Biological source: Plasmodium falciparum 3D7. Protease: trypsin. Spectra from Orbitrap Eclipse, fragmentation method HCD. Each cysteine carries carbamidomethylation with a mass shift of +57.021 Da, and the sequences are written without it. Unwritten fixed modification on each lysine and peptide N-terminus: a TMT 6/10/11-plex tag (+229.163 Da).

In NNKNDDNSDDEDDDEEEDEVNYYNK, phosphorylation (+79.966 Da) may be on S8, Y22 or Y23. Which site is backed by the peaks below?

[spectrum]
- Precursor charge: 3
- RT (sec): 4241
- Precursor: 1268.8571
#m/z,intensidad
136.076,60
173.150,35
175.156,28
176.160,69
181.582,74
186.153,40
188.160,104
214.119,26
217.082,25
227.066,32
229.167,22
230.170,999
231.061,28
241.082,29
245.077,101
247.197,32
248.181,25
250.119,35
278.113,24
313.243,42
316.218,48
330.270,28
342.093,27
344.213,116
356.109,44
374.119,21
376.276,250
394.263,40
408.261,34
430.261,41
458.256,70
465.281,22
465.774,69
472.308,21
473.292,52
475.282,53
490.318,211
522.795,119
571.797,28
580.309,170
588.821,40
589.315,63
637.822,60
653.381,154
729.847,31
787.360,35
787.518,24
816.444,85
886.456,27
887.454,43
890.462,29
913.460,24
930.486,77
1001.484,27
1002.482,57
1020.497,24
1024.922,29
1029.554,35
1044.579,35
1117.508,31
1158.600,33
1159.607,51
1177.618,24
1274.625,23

Localized to S8: NNKNDDNS(+79.97)DDEDDDEEEDEVNYYNK. The modification must be on S8, not on Y22, to fit y4 at 816.444, y5 at 930.486 and y6 at 1029.554. Evidence: y3 at 653.381, y4 at 816.444 and y5 at 930.486. Fits S8. Does not fit Y23.

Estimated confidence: 99%
Peak identities:
376.276	y1
490.318	y2
653.381	y3
816.444	y4
930.486	y5
1029.554	y6
1158.600	y7
344.213	b1
458.256	b2
408.261	b3++
465.281	b4++
1044.579	b5
522.795	b5++
1159.607	b6
580.309	b6++
472.308	y2-H2O
473.292	y2-NH3
913.460	y5-NH3
571.797	b6-NH3++
316.218	a1
430.261	a2
787.518	a3
356.109	int(DEE-H2O)
374.119	int(DEE)
136.076	Y immonium
230.170	cleaved tag